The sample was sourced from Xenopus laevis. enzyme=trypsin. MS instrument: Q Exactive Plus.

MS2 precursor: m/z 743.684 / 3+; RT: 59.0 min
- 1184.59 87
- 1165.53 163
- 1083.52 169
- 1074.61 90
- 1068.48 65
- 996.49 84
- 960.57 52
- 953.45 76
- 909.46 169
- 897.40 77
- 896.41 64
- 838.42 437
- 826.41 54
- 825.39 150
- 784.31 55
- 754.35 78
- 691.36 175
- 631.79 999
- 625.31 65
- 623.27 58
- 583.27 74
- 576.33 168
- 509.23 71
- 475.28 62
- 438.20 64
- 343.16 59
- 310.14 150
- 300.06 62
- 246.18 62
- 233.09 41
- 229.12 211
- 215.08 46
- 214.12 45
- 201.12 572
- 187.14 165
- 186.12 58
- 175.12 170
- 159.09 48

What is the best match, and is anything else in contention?
DLNGQADSLMTSSAFDTTQVK, 0.99

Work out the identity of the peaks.
246.18 → y2
475.28 → y4
576.33 → y5
691.36 → y6
838.42 → y7
909.46 → y8
996.49 → y9
1083.52 → y10
1184.59 → y11
229.12 → b2
343.16 → b3
784.31 → b8-NH3
896.41 → b9-H2O
897.40 → b9-NH3
201.12 → a2
233.09 → int(MT)

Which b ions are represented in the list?
b2 and b3.

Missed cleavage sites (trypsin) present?
None.

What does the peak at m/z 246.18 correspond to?
m/z 246.18 is y2: the last 2 residues (VK), charge 1+.